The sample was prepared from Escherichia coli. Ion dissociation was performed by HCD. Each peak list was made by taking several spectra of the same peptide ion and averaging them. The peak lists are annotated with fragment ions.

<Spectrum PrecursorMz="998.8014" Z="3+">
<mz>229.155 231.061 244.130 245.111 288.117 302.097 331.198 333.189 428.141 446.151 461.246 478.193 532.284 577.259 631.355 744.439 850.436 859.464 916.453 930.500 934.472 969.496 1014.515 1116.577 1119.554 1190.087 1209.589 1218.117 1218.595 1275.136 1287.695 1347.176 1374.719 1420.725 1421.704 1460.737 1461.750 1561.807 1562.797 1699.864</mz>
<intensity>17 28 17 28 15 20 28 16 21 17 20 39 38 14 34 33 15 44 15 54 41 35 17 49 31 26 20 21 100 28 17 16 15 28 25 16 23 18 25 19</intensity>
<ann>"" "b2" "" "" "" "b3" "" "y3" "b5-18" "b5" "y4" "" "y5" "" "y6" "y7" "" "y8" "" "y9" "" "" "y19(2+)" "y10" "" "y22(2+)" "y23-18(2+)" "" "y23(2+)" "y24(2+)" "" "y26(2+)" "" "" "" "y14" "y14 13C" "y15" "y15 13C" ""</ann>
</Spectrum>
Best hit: DDAGSLGGYMN(deam)LTHTSSGLWADIVAQGTR (high, 99%)
Modified residues: deamidation on N11; Molecular formula: C127H196N36O46S; Calculated mass: 2993.3825 Da; Bonds covered: 16 of 28